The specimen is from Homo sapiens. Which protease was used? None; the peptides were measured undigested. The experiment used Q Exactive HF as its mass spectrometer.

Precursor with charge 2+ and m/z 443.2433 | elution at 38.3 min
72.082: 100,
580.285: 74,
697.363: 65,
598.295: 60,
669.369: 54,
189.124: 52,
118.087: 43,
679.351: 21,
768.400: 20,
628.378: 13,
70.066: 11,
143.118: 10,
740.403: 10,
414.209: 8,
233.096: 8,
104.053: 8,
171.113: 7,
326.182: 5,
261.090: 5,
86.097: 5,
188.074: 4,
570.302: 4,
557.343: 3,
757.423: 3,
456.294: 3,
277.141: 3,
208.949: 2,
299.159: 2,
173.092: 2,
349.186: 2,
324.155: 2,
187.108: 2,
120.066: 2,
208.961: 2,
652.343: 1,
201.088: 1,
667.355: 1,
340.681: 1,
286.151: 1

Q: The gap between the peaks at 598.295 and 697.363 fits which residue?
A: Spacing 99.068 -> valine (V), residue mass 99.068.

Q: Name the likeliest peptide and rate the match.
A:
1) REAGPSVAV, 99%

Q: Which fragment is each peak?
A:
y1 118.09
y2 189.12
b2 286.15
b4 414.21
b6 598.30
b7 697.36
b7^2+ 349.19
b8 768.40
y2-H2O 171.11
b6-H2O 580.29
b7-H2O 679.35
a6 570.30
a7 669.37
a8 740.40
internal-EA-CO 173.09
internal-SV 187.11
internal-EA 201.09
immonium P 70.07
immonium V 72.08